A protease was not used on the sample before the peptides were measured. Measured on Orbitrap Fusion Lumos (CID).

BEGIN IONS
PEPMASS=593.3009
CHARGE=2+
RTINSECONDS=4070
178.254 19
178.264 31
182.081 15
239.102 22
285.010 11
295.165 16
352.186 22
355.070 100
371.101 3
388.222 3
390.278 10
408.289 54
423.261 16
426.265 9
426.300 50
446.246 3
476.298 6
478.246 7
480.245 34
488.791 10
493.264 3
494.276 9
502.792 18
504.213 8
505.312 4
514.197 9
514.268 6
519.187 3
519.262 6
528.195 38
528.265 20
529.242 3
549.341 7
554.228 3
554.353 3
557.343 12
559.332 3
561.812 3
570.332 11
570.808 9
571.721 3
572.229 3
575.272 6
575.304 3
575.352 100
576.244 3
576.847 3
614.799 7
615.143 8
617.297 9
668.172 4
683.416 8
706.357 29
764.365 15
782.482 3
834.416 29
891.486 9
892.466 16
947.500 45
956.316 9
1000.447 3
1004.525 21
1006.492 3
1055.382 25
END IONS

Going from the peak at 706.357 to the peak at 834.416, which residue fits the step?
A residue mass of 128.059, that of glutamine (Q), matches the observed gap of 128.059.

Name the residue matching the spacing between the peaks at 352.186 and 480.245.
Between the peaks lies a gap of 128.059, matching glutamine (Q), for which the residue mass is 128.059.

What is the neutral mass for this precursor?
M = (m/z − 1.00728) × 2 = 1184.587 Da.

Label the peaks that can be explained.
b7 = 947.500; y4 = 480.245; b6 = 834.416; b5 = 706.357; y2 = 239.102; y3 = 352.186; b8 = 1004.525; y1 = 182.081; b3 = 478.246; b4-NH3 = 576.244

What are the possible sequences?
KYWDIQIGY
ID confidence: near certain

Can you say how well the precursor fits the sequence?
Compared with the calculated m/z (593.3006), the error amounts to +0.5 ppm.